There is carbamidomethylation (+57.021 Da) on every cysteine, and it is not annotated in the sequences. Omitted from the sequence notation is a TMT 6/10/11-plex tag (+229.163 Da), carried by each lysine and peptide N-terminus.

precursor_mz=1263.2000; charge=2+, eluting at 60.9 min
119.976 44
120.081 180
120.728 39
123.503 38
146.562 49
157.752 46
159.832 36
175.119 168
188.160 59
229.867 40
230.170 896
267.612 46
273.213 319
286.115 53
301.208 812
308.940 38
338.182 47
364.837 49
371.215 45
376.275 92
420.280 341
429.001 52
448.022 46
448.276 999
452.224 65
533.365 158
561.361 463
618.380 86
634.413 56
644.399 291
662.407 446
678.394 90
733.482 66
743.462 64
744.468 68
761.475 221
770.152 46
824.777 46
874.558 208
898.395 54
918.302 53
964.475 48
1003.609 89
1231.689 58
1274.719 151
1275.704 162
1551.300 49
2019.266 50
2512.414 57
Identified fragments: 175.119 y1+, 338.182 y2+, 452.224 y3+, 678.394 y5+, 1274.719 y11+, 301.208 b1+, 448.276 b2+, 561.361 b3+, 662.407 b4+, 761.475 b5+, 874.558 b6+, 1003.609 b7+, 644.399 b4-H2O+, 743.462 b5-H2O+, 273.213 a1+, 420.280 a2+, 533.365 a3+, 634.413 a4+, 733.482 a5+, 120.081 Imm-F, 230.170 intact tag
Proposed peptide: AFITVLEM[+15.9949]TPVLGTEIINYR - secure, 99%
Chemical formula: C113[13C]4H190N25[15N]O33S
Error: +1.6 ppm
Protein match: Gephyrin (Gphn, Q8BUV3)
Protein positions: 362-381
Protein's organism: Mus musculus
Neutral mass: 2524.385 Da
Order not shown by the fragments: M8-T9, P10-E15

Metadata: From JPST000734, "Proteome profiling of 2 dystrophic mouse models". The sample was taken from Mus musculus. Experimental condition: strain: C57BL/6 background; material: tibialis anterior muscle; health: mixed: healthy and Duchenne muscular dystrophy models; time: 80 weeks of age; multiplexed genotypes: wild type, mdx, mdx52 (3 mice each); fraction: IEF fraction 49. Enzyme used for proteolysis: trypsin. Precursors were fragmented using HCD; instrument: Q Exactive.